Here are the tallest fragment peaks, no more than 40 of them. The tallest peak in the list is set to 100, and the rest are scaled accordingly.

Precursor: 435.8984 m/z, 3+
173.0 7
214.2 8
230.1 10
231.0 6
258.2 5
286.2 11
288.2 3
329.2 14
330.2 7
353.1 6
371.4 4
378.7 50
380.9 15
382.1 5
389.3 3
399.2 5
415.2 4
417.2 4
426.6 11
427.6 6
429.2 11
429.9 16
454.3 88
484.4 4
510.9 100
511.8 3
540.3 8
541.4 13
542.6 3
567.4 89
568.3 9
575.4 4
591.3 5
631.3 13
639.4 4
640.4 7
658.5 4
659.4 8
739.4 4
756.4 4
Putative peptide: GDILFINDRDK
Confidence: firm
Not ruled out: none in contention
PTMs: none; Formula: C57H92N16O19; Calculated monoisotopic mass: 1304.6725 Da; Bond coverage: 5 of 10; Stretches of unproven order: G1-D2, N7-K11
Peak annotations:
173.0 7 b2
214.2 8 ?
230.1 10 ?
231.0 6 ?
258.2 5 a3
286.2 11 b3
288.2 3 ?
329.2 14 ?
330.2 7 ?
353.1 6 ?
371.4 4 ?
378.7 50 ?
380.9 15 y6^2+
382.1 5 ?
389.3 3 ?
399.2 5 b4
415.2 4 ?
417.2 4 ?
426.6 11 ?
427.6 6 ?
429.2 11 ?
429.9 16 precursor-H2O^3+
454.3 88 y7^2+
484.4 4 ?
510.9 100 y8^2+
511.8 3 ?
540.3 8 ?
541.4 13 ?
542.6 3 ?
567.4 89 y9^2+
568.3 9 ?
575.4 4 ?
591.3 5 ?
631.3 13 ?
639.4 4 ?
640.4 7 ?
658.5 4 ?
659.4 8 b6
739.4 4 ?
756.4 4 ?

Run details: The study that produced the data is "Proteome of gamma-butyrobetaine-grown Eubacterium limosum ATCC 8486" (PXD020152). This sample is of Eubacterium limosum origin. Conditions of this sample: strain: ATCC 8486; genome: CP019962.1; material: cells; treatment: gamma-butyrobetaine as growth substrate; dose: 50 mM; medium: defined anaerobic low salt medium. Peptides were produced with trypsin as the protease. Spectra from Orbitrap Fusion. Fragment masses are of low resolution, good to about 0.5 m/z.